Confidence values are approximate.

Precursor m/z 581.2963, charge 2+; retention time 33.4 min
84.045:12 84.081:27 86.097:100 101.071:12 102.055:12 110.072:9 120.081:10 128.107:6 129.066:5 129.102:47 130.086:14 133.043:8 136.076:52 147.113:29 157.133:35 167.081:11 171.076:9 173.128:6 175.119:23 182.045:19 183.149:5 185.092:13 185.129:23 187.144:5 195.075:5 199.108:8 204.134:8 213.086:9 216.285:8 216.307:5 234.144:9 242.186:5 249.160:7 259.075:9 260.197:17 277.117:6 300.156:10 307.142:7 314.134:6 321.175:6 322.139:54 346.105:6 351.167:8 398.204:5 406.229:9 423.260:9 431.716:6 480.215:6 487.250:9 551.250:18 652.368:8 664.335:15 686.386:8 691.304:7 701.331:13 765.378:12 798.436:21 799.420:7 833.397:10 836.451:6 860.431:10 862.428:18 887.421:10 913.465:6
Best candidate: IADPTLAEM(+15.99)GK
Reliability: very high
Could also be: none
Modified residues: oxidation on M9
Monoisotopic mass: 1160.5747 Da
Mass error: +2.9 ppm
Intensity explained: 49%
Backbone bonds with an ion: 9 of 10
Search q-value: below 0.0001
Precursor neutral mass: 1160.578 Da
Order taken from the database: I1-A2
Marked peaks: 84.045 = immonium E-H2O; 84.081 = immonium K-NH3; 86.097 = immonium L/I; 102.055 = immonium E; 129.102 = y1-H2O; 130.086 = y1-NH3; 147.113 = y1; 157.133 = a2; 185.129 = b2; 204.134 = y2; 300.156 = b3; 314.134 = internal-DPT; 351.167 = y3; 431.716 = y8^2; 480.215 = y4; 487.250 = y5-CH4SO; 551.250 = y5; 664.335 = y6; 765.378 = y7; 798.436 = y8-CH4SO; 862.428 = y8; 913.465 = y9-CH4SO

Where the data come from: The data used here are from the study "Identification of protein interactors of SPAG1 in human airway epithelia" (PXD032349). Sample species: Homo sapiens. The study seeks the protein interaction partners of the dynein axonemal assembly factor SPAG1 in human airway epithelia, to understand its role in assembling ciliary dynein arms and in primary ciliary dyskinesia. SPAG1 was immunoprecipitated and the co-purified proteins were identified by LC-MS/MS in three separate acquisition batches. Enzymatic digestion was performed using trypsin. Instrument used: Q Exactive HF. Fragmentation used: HCD.